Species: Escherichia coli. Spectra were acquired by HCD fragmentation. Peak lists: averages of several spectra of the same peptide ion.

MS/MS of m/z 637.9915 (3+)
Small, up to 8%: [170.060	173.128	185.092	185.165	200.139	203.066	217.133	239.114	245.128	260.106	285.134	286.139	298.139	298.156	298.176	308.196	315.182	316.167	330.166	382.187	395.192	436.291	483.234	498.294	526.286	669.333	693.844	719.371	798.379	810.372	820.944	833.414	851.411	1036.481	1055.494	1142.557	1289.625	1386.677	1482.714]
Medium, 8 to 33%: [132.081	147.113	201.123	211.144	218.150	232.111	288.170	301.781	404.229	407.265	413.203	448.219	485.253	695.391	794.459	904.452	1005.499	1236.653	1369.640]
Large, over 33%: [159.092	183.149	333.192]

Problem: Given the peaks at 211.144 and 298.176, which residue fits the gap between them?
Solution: A residue mass of 87.032, that of serine (S), matches the observed gap of 87.032.

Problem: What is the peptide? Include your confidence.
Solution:
1) PLSDLPFHTANGTLDWK (confidence 0.99)

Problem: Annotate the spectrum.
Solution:
147.113: y1
159.092: immonium W
173.128: internal-LS-CO
183.149: a2
201.123: internal-LS
203.066: internal-SD
211.144: b2
217.133: internal-PF-CO
239.114: internal-HT
245.128: internal-PF
285.134: internal-FH
298.176: b3
315.182: y2-H2O
316.167: y2-NH3
330.166: internal-TLD
333.192: y2
382.187: internal-PFH
395.192: b4-H2O
413.203: b4
448.219: y3
483.234: internal-PFHT
498.294: a5
526.286: b5
693.844: y12++
719.371: y6
833.414: y7
851.411: y15++
904.452: y8
1005.499: y9
1142.557: y10
1289.625: y11
1369.640: y12-NH3
1386.677: y12

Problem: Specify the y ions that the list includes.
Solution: y1, y2, y3, y6, y7, y8, y9, y10, y11, y12 and y15.

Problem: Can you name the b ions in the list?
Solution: b2, b3, b4 and b5.

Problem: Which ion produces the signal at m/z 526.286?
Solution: m/z 526.286, ion b5, the first 5 residues (PLSDL), charge 1+.